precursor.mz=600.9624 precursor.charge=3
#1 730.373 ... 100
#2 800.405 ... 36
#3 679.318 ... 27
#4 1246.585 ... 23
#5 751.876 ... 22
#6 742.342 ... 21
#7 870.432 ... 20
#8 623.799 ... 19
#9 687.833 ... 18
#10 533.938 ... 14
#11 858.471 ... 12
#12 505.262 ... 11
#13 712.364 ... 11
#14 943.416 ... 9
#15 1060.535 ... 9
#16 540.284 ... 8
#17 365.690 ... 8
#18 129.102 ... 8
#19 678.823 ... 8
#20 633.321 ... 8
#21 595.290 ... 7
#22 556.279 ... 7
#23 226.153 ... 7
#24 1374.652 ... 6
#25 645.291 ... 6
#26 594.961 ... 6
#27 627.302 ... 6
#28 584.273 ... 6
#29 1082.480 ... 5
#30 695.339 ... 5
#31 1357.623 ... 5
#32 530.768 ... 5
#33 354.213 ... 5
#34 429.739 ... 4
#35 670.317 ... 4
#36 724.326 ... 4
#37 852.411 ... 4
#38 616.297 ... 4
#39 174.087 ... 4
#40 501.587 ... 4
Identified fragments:
505.262 → y5
633.321 → y6 +Q
730.373 → y7 +P
365.690 → y7^2
858.471 → y8 +K
429.739 → y8^2
1060.535 → y10 +SD
530.768 → y10^2
595.290 → y11^2 +E
1246.585 → y12 +G
623.799 → y12^2
1374.652 → y13 +Q
687.833 → y13^2
751.876 → y14^2 +K
501.587 → y14^3
800.405 → y15^2 +P
533.938 → y15^3
943.416 → b9
129.102 → y1-18
616.297 → y6-17
712.364 → y7-18
1357.623 → y13-17
678.823 → y13-18^2
679.318 → y13-17^2
724.326 → b7-17
174.087 → a2
594.961 → precursor-18^3
354.213 → internal PKQ
584.273 → internal PQGTAE
What it could be:
1. NSPKQGESDKPQGTAEK (99%)
Modifications: none | Calculated mass: 1799.8650 Da | Intensity explained: 81% | Cleavages seen: 10 of 16 | Protein match: Dentin sialophosphoprotein (Dspp, P97399) | Residues: 402-418 | Organism: Mus musculus | Observed mass: 1799.865 Da | Stretches of unproven order: N1-S2, S8-D9, G13-K17

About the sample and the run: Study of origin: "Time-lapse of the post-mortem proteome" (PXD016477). Biological source: Mus musculus. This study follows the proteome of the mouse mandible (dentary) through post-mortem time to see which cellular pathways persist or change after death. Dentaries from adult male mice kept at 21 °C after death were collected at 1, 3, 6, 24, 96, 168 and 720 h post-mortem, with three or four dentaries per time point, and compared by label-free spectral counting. Conditions of this sample: strain: CBB6F1; material: mandible (dentary); genotype: wild type; treatment: post-mortem at 21 °C; time: 24 h post-mortem. Protease: trypsin. The instrument in this experiment was Q Exactive.